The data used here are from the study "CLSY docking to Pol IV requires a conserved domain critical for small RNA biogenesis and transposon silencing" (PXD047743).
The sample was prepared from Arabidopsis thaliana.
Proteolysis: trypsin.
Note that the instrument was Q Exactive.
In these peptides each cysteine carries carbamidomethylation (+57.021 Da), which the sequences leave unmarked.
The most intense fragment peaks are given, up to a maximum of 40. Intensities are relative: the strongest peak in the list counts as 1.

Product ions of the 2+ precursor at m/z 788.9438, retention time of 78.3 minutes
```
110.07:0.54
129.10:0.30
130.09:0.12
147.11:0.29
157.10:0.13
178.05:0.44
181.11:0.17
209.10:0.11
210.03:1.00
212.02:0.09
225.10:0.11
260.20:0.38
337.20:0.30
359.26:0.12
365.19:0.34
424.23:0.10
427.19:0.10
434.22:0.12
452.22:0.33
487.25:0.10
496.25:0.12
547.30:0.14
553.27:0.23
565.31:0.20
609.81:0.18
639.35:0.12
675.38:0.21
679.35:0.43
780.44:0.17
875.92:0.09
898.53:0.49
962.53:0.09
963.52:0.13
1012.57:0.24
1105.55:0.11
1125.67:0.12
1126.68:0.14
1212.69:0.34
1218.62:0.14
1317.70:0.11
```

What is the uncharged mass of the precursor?
Neutral mass = 2 × (m/z − 1.00728) = 1575.873 Da.

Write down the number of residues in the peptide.
Peptide length = 15 residues.

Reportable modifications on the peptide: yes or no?
None to report.

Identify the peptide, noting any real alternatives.
1) GVAHSLNPTNNLVLK | 0.99

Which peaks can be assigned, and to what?
147.11	y1
260.20	y2
359.26	y3
898.53	y8
1012.57	y9
1125.67	y10
1212.69	y11
675.38	y12 2+
157.10	b2
365.19	b4
452.22	b5
565.31	b6
679.35	b7
496.25	b10 2+
1105.55	b11
553.27	b11 2+
1218.62	b12
609.81	b12 2+
1317.70	b13
130.09	y1-NH3
434.22	b5-H2O
547.30	b6-H2O
487.25	b10-H2O 2+
129.10	a2
337.20	a4
424.23	a5
181.11	internal-AH-CO
209.10	internal-AH
225.10	internal-HS
427.19	internal-NPTN
639.35	internal-PTNNLV
110.07	imm H
1126.68	y10 iso1

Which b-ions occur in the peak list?
b2, b4, b5, b6, b7, b10, b11, b12 and b13.

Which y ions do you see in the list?
y1, y2, y3, y8, y9, y10, y11 and y12.

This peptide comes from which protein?
Dolichyl-diphosphooligosaccharide--protein glycosyltransferase 48 kDa subunit (OST48, Q944K2), residues 186 to 200 (other genes whose proteins hold it: 1).